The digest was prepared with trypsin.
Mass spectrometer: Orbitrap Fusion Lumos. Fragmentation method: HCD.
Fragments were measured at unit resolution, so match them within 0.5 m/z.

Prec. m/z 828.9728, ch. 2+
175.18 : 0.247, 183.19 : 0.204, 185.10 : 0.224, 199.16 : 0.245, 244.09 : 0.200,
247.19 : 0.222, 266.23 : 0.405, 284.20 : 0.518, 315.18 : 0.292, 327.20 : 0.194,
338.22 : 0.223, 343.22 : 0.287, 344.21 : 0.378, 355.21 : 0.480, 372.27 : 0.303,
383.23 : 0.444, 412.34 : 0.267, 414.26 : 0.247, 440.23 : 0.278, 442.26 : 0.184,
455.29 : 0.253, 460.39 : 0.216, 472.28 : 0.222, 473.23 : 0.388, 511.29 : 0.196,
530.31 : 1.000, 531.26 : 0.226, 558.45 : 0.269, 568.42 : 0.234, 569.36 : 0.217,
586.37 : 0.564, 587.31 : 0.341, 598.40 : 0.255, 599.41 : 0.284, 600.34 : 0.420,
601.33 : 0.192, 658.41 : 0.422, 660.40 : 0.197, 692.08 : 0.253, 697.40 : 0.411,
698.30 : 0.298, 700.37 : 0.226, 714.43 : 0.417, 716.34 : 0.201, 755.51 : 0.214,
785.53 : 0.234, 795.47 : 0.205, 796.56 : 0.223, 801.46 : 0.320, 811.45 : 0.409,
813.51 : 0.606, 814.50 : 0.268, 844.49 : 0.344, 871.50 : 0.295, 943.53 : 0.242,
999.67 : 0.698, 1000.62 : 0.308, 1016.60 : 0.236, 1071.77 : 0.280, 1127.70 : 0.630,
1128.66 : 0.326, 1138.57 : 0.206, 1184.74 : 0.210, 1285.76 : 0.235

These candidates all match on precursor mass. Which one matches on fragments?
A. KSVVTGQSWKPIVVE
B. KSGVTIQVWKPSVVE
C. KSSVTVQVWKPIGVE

B, that is, KSGVTIQVWKPSVVE. Compare the matched b and y ions: 6 for A, 17 for B and 3 for C.

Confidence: 0.99
Labelled peaks: 199.16: b2-NH3+, 247.19: y2+, 344.21: a4+, 355.21: b4-NH3+, 372.27: b4+, 455.29: b5-H2O+, 472.28: y8++, 473.23: b5+, 530.31: y5+, 531.26: y5+ M+1, 558.45: a6+, 568.42: b6-H2O+, 586.37: b6+, 658.41: y6+, 714.43: b7+, 755.51: b14++, 785.53: a8+, 795.47: b8-H2O+, 796.56: b8-NH3+, 813.51: b8+, 814.50: b8+ M+1, 844.49: y7+, 943.53: y8+, 999.67: b9+, 1000.62: b9+ M+1, 1127.70: b10+, 1128.66: b10+ M+1, 1184.74: y10+, 1285.76: y11+